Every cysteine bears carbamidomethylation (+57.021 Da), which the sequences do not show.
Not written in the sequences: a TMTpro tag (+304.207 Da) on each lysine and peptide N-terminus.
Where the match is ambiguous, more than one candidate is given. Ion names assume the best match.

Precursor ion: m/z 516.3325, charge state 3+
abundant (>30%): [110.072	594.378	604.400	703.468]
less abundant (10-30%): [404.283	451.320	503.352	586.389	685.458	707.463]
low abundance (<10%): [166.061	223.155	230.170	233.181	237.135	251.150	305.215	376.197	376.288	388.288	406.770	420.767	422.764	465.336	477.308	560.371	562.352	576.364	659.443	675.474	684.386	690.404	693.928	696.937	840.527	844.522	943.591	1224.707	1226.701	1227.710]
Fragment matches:
immonium H: 110.07
internal HL-CO: 223.16
internal VH: 237.14
internal HL: 251.15
whole tag: 305.22
a1: 376.29
b1: 404.28
b5 2+: 420.77
y4 2+: 422.76
y1: 451.32
b6 2+: 477.31
b2: 503.35
y2-H2O: 576.36
b3-H2O: 586.39
y2: 594.38
b3: 604.40
a4: 675.47
b4-H2O: 685.46
b4: 703.47
y3: 707.46
b5: 840.53
y4: 844.52
y5: 943.59
Possible peptides:
#1 VVTVHLE[Methyl]K 0.90
Mods: methylation on E7; Chemical formula: C59[13C]14H125N13[15N]4O18; Calculated mass: 1545.9740 Da; Bonds covered: 7 of 7; Precursor neutral mass: 1545.976 Da; Order not shown by the fragments: none

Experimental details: Organism(s): Homo sapiens. Conditions of this sample: material: cells; health: childhood B cell precursor acute lymphoblastic leukemia; extract: soluble protein after heat treatment; fraction: 56. The protease here was trypsin. The fragmentation method was HCD, and the measurements were made on Q Exactive HF.